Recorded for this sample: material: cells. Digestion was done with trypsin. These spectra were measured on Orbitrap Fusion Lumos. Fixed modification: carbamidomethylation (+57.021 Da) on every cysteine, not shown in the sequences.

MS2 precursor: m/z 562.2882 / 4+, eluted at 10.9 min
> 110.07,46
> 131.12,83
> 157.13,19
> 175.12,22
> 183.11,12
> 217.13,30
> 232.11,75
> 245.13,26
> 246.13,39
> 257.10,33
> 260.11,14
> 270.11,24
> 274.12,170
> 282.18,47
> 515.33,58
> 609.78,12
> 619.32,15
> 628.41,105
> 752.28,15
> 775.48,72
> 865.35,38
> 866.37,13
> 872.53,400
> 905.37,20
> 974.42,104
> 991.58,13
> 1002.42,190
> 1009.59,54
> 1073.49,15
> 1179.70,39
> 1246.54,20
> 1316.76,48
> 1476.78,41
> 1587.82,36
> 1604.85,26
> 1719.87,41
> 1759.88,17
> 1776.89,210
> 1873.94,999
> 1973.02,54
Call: LCVPGDQCHGLHPFIVQIR, 99%
Modifications: only the fixed ones | Formula: C99H156N30O26S2 | Theoretical neutral mass: 2245.1248 Da | Precursor error: -0.5 ppm | Share of listed intensity explained: 80% | Backbone bonds with an ion: 14 of 18 | Stretches of unproven order: L1-C2, G10-L11, V16-I18
Peak labels:
m/z 110.07: imm(H)
m/z 175.12: y1
m/z 217.13: int. PF-CO
m/z 232.11: int. CV-CO
m/z 245.13: int. PF
m/z 246.13: a2
m/z 260.11: int. CV
m/z 270.11: int. PGD
m/z 274.12: b2
m/z 515.33: y4
m/z 628.41: y5
m/z 775.48: y6
m/z 872.53: y7
m/z 1009.59: y8
m/z 1179.70: y10
m/z 1316.76: y11
m/z 1476.78: y12
m/z 1587.82: y13-NH3
m/z 1604.85: y13
m/z 1719.87: y14
m/z 1759.88: y15-NH3
m/z 1776.89: y15
m/z 1873.94: y16
m/z 1973.02: y17